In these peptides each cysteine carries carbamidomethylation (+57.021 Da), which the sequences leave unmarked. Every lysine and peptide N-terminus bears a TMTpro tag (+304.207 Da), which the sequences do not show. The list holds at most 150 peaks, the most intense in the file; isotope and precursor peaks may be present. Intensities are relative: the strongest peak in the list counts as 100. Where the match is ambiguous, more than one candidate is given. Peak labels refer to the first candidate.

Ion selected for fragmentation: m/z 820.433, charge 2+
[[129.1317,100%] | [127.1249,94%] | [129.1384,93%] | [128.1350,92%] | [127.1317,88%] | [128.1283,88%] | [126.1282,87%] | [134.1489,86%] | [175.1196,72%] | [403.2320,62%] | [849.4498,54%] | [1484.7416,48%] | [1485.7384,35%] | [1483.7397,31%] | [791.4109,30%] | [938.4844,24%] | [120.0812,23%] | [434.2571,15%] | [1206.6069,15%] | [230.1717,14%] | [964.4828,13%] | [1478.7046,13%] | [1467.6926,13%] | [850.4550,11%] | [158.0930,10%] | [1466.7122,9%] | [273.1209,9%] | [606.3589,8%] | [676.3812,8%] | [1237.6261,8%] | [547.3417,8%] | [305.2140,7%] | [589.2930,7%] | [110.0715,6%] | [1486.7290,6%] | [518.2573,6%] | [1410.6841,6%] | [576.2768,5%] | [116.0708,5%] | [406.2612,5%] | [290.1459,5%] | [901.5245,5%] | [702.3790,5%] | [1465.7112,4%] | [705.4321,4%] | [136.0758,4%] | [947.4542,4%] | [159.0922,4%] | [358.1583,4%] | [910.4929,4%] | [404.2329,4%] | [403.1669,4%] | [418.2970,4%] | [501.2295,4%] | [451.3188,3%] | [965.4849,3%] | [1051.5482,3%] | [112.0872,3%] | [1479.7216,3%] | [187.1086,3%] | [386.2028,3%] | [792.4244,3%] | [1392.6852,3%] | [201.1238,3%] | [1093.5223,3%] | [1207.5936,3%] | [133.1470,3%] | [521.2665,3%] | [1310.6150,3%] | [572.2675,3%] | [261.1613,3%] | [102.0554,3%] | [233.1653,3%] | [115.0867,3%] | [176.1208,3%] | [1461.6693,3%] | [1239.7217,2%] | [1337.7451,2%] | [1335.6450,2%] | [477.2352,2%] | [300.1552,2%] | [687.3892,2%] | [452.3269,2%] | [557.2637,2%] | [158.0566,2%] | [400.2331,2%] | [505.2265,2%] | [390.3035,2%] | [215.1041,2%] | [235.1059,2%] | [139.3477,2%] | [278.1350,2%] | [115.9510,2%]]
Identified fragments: 175.1196: y1, 290.1459: y2, 403.2320: y3, 518.2573: y4, 589.2930: y5, 702.3790: y6, 849.4498: y7, 964.4828: y8, 1093.5223: y9, 1206.6069: y10, 434.2571: b1, 547.3417: b2, 676.3812: b3, 791.4109: b4, 938.4844: b5, 1051.5482: b6, 1237.6261: b8, 158.0930: y1-NH3, 273.1209: y2-NH3, 386.2028: y3-NH3, 501.2295: y4-NH3, 572.2675: y5-NH3, 947.4542: y8-NH3, 406.2612: a1, 233.1653: internal-FI-CO, 261.1613: internal-FI, 300.1552: internal-IAD, 358.1583: internal-LED, 505.2265: internal-LEDF, 102.0554: imm(E), 112.0872: imm(R-NH3), 120.0812: imm(F), 305.2140: tag ion, 126.1282: reporter, 127.1249: reporter, 127.1317: reporter, 128.1283: reporter, 128.1350: reporter, 129.1317: reporter, 129.1384: reporter, 133.1470: reporter, 134.1489: reporter, 176.1208: y1 13C, 404.2329: y3 13C, 850.4550: y7 13C, 965.4849: y8 13C
Best candidate: ELEDFIADLDR, near certain
Theoretical neutral mass: 1638.8426 Da
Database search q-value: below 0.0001
Protein: Regulator of cell cycle RGCC (Rgcc, Q9DBX1)
Organism: Mus musculus
Observed mass: 1638.851 Da

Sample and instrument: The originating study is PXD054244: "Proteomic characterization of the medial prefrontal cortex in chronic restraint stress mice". The origin of the sample is Mus musculus. The proteins had been digested by trypsin. The instrument in this experiment was Orbitrap Fusion Lumos.